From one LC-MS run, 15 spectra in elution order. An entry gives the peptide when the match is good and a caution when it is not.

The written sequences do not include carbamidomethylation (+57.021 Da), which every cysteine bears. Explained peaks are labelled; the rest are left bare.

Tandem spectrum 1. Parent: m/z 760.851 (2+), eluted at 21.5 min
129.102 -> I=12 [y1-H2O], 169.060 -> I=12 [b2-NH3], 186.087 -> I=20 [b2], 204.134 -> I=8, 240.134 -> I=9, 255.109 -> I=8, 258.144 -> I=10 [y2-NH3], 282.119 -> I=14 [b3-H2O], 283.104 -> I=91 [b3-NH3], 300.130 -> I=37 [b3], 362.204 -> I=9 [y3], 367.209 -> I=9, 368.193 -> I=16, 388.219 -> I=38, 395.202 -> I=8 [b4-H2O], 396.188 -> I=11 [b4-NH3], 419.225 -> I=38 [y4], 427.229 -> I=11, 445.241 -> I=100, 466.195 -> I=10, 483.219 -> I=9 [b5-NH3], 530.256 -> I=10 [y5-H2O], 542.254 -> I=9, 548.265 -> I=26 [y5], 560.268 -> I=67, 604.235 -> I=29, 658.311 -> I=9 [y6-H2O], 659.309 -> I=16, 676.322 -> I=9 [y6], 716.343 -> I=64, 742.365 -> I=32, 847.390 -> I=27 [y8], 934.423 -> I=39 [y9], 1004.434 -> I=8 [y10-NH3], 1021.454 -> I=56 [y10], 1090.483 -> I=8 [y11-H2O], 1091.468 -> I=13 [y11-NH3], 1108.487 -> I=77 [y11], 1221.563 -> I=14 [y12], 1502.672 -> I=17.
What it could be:
#1 QGNLSSSGNQEGSQK [99%]
Modifications: none | Calculated monoisotopic mass: 1519.6863 Da | Backbone bonds with an ion: 10 of 14

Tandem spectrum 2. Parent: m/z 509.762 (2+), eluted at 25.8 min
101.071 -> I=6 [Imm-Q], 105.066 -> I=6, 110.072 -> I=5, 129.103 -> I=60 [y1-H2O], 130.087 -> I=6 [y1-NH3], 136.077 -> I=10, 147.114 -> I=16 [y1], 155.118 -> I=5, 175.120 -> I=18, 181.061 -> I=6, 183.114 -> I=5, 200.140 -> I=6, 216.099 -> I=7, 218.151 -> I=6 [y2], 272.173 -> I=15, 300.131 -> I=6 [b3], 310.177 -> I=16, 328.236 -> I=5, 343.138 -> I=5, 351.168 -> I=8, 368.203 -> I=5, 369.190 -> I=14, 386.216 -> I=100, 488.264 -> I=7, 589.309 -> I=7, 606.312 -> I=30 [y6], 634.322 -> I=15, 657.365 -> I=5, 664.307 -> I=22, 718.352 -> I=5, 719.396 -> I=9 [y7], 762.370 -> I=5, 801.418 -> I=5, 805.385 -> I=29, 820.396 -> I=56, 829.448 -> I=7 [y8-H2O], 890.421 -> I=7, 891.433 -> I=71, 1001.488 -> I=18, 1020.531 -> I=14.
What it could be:
#1 GNQIGETTAK [90%]
Modifications: none | Calculated monoisotopic mass: 1017.5091 Da | Backbone bonds with an ion: 4 of 9
Likely interfering peptide: KAGVYDPNR (2+, m/z 510.27): 175.12: y1 | 200.14: b2 | 386.22: y3 | 634.32: b6 | 664.31: y5 | 820.40: y7 | 891.43: y8

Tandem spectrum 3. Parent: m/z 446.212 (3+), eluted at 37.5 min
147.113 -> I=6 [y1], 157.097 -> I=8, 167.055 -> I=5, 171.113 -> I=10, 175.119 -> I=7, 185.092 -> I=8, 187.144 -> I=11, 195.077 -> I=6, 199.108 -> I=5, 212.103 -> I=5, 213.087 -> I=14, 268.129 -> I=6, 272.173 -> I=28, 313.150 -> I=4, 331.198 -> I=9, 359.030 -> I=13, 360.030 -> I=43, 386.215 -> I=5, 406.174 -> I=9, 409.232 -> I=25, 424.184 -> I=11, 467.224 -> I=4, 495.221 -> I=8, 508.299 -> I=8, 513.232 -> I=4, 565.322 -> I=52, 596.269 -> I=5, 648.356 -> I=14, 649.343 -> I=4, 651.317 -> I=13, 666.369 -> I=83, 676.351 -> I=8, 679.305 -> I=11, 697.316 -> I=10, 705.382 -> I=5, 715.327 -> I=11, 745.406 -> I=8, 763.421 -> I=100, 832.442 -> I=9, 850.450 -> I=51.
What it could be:
#1 TDTDASDKENLK [60%]
#2 other [40%]

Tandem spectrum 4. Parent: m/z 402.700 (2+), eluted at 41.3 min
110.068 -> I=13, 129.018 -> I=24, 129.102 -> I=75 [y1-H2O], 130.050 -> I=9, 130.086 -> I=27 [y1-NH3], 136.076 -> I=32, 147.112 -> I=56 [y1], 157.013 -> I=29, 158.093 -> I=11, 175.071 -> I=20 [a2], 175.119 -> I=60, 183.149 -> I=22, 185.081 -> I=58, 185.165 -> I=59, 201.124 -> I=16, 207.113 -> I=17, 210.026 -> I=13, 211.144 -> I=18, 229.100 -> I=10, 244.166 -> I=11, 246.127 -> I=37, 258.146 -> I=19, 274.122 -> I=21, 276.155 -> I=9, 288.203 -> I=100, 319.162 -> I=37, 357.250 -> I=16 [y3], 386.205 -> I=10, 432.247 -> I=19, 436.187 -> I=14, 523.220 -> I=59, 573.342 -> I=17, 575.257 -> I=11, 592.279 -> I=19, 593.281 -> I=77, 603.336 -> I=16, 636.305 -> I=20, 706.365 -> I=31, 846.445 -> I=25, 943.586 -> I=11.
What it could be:
#1 DSMNPIK [65%]
#2 other [35%]

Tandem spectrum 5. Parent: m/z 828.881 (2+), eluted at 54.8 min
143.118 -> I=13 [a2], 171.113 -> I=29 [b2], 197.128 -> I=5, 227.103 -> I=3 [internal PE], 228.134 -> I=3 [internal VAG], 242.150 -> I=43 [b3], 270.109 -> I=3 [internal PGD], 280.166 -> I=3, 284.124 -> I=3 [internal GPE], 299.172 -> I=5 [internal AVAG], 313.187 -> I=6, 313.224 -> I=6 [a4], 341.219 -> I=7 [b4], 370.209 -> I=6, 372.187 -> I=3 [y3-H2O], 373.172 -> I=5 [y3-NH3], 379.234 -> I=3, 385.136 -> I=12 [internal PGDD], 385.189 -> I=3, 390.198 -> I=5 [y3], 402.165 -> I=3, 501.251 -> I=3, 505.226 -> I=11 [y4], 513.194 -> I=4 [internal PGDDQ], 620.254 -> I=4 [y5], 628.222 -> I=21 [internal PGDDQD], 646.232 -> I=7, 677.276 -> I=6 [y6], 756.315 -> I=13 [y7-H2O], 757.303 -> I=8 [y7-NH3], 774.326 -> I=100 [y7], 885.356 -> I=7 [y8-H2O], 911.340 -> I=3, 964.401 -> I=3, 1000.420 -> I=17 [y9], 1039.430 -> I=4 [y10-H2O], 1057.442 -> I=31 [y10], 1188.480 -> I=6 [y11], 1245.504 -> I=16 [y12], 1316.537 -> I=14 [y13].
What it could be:
#1 AVAVAGMGPEPGDDQDK [99%]
Modifications: none | Calculated monoisotopic mass: 1655.7461 Da | Backbone bonds with an ion: 12 of 16

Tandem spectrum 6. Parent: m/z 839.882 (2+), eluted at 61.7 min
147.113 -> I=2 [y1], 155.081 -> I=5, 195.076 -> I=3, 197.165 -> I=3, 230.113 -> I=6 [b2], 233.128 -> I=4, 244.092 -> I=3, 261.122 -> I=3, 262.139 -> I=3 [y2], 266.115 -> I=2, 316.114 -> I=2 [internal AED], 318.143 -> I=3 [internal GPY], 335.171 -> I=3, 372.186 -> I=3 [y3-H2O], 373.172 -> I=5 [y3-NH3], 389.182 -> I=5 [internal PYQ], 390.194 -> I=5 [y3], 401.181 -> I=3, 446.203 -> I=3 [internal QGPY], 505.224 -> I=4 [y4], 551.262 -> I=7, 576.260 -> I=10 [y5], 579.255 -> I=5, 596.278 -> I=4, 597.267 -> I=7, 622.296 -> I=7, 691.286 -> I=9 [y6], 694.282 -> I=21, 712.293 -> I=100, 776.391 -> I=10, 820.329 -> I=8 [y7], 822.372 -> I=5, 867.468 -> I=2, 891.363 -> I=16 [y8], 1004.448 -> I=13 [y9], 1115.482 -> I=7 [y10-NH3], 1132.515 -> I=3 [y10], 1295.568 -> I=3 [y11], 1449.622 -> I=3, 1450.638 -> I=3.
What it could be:
#1 TQGPYQLAEDADQDK [99%]
Modifications: none | Calculated monoisotopic mass: 1677.7482 Da | Backbone bonds with an ion: 12 of 14

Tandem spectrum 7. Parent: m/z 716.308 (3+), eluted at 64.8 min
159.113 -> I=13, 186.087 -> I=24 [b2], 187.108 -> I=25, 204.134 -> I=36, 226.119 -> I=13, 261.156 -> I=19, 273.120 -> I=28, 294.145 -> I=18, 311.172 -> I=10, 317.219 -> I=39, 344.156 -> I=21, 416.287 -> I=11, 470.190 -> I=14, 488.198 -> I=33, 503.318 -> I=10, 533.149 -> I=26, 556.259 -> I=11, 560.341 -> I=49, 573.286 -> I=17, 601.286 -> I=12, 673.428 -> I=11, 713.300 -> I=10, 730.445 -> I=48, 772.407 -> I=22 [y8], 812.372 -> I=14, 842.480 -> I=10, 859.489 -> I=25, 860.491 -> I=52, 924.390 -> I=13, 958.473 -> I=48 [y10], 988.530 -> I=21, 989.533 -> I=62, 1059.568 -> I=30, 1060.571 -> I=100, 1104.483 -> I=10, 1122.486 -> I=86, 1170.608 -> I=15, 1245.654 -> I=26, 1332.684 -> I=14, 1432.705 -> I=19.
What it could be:
#1 ANGEPCCDWVGEGGAGHFVK [60%]
#2 other [40%]
Likely interfering peptide: VSGQAEEGIGSVLGK (2+, m/z 715.88): 187.11: b2 | 204.13: y2 | 317.22: y3 | 416.29: y4 | 503.32: y5 | 560.34: y6 | 673.43: y7 | 730.45: y8 | 859.49: y9 | 988.53: y10 | 1059.57: y11

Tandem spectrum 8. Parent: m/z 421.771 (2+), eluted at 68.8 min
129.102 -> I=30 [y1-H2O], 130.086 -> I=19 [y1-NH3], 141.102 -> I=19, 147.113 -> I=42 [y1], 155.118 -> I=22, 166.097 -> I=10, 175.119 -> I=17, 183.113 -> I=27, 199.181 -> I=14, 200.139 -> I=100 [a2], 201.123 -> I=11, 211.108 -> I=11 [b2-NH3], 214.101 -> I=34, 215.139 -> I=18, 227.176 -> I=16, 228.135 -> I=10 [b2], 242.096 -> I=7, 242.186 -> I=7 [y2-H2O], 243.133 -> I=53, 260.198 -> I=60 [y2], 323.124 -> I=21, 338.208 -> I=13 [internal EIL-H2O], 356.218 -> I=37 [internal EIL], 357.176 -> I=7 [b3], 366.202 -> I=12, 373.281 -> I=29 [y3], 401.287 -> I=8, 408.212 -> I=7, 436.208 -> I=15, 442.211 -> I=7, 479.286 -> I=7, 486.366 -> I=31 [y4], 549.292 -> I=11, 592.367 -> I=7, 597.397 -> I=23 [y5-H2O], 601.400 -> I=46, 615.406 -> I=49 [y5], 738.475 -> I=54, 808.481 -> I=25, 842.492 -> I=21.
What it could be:
#1 QVEILLK [98%]
Modifications: none | Calculated monoisotopic mass: 841.5273 Da | Backbone bonds with an ion: 5 of 6

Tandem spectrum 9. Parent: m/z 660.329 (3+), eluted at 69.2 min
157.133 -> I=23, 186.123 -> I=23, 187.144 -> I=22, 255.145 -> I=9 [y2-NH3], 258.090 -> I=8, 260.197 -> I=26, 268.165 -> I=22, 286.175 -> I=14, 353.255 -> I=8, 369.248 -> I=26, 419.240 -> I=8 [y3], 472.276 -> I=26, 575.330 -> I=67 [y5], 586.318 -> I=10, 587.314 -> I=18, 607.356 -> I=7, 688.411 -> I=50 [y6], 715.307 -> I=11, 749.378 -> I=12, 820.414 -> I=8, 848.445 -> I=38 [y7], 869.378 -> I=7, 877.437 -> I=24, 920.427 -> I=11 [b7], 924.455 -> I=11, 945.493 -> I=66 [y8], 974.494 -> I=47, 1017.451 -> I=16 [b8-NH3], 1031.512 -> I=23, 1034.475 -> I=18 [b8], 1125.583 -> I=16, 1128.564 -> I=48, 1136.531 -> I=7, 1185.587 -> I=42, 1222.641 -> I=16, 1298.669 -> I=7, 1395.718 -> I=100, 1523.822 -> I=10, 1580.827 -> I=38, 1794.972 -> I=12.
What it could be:
#1 KEKEEFENPCLGVFPR [90%]
Modifications: only the fixed ones | Calculated monoisotopic mass: 1977.9618 Da | Backbone bonds with an ion: 6 of 15
Likely interfering peptide: LATIGKPLGPGPGAYNPDLK (3+, m/z 660.37): 260.20: y2 | 286.18: b3 | 472.28: y4 | 586.32: y5 | 749.38: y6 | 820.41: y7 | 877.44: y8 | 974.49: y9 | 1031.51: y10 | 1128.56: y11 | 1185.59: y12 | 1298.67: y13 | 1395.72: y14 | 1523.82: y15 | 1580.83: y16 | 1794.97: y18

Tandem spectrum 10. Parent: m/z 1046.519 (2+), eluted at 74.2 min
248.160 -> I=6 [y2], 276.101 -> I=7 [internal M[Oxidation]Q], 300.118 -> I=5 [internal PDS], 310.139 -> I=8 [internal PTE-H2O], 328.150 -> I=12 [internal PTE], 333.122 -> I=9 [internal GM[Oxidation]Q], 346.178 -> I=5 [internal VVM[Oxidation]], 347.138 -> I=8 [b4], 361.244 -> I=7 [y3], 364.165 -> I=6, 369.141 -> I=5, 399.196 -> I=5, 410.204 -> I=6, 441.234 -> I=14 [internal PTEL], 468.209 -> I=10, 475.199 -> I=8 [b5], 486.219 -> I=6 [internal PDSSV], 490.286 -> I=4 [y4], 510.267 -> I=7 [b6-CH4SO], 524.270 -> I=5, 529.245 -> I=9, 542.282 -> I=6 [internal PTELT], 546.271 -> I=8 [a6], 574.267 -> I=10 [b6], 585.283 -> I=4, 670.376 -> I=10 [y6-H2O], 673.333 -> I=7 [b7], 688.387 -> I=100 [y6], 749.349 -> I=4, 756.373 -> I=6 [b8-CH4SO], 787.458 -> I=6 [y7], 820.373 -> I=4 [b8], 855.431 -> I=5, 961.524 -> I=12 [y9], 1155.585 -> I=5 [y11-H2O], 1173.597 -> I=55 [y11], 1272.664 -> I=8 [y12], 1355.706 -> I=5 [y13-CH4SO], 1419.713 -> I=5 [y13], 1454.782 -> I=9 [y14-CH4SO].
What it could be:
#1 AAGM[Oxidation]QVVM[Oxidation]VPDSSVPTELTK [99%]
Modifications: oxidation on M4 and oxidation on M8 | Calculated monoisotopic mass: 2091.0228 Da | Backbone bonds with an ion: 12 of 19

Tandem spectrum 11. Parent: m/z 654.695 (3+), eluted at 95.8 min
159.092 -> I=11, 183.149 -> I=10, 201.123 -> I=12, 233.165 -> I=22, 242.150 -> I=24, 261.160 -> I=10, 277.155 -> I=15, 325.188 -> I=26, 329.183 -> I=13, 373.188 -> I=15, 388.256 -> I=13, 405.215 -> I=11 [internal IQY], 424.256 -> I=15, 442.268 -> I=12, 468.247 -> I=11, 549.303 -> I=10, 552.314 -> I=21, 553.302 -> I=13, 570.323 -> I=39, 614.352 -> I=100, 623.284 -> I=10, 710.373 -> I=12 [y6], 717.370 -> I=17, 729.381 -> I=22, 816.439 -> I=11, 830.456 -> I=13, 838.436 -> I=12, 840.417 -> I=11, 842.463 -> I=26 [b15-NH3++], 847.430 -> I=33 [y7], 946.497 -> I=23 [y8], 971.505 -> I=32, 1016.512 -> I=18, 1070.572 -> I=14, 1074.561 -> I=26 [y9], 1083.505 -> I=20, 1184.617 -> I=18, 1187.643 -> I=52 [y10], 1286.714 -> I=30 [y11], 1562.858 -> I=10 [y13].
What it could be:
#1 SAIQYLVLQVHYATIDK [90%]
Modifications: none | Calculated monoisotopic mass: 1961.0622 Da | Backbone bonds with an ion: 7 of 16

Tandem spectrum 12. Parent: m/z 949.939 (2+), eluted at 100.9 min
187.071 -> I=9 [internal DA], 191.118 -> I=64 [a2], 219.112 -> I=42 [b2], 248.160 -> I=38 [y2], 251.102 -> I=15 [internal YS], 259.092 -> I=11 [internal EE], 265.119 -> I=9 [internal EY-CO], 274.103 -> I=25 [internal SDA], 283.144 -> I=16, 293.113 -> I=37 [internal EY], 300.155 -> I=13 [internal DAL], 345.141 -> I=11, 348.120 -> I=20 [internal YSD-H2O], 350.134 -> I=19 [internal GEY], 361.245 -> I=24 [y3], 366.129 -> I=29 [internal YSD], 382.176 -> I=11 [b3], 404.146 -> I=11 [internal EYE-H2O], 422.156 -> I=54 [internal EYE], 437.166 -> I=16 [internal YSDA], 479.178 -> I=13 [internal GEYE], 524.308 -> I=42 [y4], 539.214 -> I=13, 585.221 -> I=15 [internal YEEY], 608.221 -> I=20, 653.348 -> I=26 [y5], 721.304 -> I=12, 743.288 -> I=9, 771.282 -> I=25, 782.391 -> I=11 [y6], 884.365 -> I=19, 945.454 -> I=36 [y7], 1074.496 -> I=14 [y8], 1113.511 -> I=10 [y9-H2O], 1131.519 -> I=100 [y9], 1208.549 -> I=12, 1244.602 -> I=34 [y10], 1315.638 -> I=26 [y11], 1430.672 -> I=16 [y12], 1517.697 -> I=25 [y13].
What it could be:
#1 AFYSDALGEYEEYITK [99%]
Modifications: none | Calculated monoisotopic mass: 1897.8622 Da | Backbone bonds with an ion: 13 of 15

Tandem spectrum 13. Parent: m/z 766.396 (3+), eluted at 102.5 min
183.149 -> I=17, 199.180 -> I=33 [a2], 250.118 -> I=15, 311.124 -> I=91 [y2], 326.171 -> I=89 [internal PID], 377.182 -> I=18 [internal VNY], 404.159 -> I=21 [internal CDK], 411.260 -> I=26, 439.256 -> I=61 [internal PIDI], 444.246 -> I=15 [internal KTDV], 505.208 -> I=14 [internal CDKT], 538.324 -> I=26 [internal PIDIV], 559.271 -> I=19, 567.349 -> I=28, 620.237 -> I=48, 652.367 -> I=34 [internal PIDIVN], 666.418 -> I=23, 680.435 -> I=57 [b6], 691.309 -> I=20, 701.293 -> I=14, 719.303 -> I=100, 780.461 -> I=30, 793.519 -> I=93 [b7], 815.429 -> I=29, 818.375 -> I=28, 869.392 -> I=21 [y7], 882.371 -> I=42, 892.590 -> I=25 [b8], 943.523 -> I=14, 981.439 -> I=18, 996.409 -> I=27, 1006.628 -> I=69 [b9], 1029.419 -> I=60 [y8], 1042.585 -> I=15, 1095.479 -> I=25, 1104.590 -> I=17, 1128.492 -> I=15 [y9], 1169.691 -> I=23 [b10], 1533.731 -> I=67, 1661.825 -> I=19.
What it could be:
#1 LLKPIDIVNYVCDKTDVYE [90%]
Modifications: only the fixed ones | Calculated monoisotopic mass: 2296.1661 Da | Backbone bonds with an ion: 8 of 18

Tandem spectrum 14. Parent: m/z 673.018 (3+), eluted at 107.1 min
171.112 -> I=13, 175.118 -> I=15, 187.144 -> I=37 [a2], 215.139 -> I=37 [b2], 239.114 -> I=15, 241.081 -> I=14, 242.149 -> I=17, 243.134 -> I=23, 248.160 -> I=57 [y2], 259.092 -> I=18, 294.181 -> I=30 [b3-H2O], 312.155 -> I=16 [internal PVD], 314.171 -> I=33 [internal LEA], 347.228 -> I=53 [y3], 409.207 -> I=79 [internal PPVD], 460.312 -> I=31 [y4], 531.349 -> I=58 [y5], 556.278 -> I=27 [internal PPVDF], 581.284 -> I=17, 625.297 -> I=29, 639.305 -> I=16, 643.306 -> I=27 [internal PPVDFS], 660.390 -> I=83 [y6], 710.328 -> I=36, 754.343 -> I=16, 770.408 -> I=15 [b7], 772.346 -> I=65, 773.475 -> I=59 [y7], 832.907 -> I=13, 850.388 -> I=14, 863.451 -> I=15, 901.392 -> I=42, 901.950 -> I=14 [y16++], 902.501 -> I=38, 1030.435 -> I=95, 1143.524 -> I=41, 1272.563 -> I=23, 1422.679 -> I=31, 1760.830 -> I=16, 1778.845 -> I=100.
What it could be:
#1 ITPPVDFSEEELEAIVTK [90%]
Modifications: none | Calculated monoisotopic mass: 2016.0303 Da | Backbone bonds with an ion: 8 of 17

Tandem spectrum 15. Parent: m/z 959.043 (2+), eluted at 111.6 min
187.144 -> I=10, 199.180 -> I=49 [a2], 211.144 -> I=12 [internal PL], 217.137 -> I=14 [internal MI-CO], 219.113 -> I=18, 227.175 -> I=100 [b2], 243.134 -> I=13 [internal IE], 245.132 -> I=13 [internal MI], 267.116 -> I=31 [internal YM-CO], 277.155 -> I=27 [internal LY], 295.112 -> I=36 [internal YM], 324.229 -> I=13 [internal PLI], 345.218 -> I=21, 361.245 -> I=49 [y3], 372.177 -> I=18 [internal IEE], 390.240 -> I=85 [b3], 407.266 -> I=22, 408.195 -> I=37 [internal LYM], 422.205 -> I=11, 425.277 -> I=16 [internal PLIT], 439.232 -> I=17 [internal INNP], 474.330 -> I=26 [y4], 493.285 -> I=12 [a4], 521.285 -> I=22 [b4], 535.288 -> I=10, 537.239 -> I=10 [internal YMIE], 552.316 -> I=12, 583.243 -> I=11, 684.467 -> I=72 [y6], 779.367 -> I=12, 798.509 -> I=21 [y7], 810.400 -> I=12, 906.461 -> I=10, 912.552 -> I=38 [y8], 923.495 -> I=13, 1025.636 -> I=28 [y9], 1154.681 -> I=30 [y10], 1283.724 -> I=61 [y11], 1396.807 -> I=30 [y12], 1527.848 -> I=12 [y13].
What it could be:
#1 ILYMIEEINNPLITIK [99%]
Modifications: none | Calculated monoisotopic mass: 1916.0693 Da | Backbone bonds with an ion: 11 of 15

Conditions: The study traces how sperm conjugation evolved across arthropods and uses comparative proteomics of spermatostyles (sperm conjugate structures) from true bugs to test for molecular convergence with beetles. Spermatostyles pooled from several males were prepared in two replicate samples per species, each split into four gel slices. Recorded for this sample: organism: Cuerna striata; material: spermatostyles (pooled from several males); extract: SDS-PAGE gel slice, in-gel tryptic digest; fraction: gel slice 4. The protein sample was treated with trypsin for digestion. The measurements were made on Orbitrap Fusion Lumos.